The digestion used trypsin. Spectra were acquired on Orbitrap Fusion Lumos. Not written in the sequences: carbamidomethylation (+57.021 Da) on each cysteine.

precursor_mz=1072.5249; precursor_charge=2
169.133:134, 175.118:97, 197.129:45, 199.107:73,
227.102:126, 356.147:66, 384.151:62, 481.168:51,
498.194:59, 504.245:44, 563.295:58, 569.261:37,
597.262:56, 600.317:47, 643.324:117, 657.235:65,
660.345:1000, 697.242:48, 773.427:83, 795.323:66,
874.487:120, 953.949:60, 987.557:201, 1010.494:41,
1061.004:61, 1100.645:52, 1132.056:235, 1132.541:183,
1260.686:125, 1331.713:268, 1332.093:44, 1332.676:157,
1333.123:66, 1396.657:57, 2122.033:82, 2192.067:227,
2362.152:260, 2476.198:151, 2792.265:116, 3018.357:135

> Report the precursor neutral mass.
First m/z − 1.00728, then × 2: 2143.035 Da.

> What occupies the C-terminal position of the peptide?
Arginine, symbol R.

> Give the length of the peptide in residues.
A total of 19 residues.

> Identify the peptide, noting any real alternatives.
ESPDGNNVACILTLPPYQR
Confidence in the match: 99%
Runners-up: -

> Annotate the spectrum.
- y1, 175.118
- internal PDGN, 384.151
- internal PDGNN, 498.194
- y4, 563.295
- internal PDGNNV, 597.262
- y5-NH3, 643.324
- y5, 660.345
- b7-NH3, 697.242
- y6, 773.427
- b8-H2O, 795.323
- y7, 874.487
- y8, 987.557
- y9, 1100.645
- y10, 1260.686
- y11, 1331.713